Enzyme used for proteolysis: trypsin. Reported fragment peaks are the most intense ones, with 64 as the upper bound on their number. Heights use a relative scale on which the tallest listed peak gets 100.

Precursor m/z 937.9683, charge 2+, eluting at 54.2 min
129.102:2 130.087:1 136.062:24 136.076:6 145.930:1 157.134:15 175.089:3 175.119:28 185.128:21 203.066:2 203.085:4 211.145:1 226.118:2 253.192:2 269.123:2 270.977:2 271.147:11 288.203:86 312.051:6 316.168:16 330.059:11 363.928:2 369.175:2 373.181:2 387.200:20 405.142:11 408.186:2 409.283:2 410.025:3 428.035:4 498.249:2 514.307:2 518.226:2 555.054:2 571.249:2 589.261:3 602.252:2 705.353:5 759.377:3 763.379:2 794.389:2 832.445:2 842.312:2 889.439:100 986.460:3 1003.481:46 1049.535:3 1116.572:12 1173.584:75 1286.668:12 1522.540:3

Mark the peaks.
* 157.134 = a2
* 175.089 = int(MA-CO)
* 175.119 = y1
* 185.128 = b2
* 203.066 = int(SD)
* 203.085 = int(MA)
* 288.203 = y2
* 316.168 = b3
* 405.142 = int(MASD)
* 571.249 = b6-H2O
* 589.261 = b6
* 705.353 = y7
* 759.377 = b8
* 889.439 = y9
* 986.460 = y10-NH3
* 1003.481 = y10
* 1116.572 = y11
* 1173.584 = y12
* 1286.668 = y13

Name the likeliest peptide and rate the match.
1) AIMASDLGLNPSSAGSDIR	99%

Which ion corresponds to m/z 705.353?
Identity of m/z 705.353: y7 - the last 7 residues (SAGSDIR), charge 1+.

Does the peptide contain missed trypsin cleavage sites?
Missed cleavages: none.

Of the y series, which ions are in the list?
y1, y2, y7, y9, y10, y11, y12 and y13.

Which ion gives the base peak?
m/z 889.439 corresponds to y9, i.e. the last 9 residues (PSSAGSDIR), charge 1+.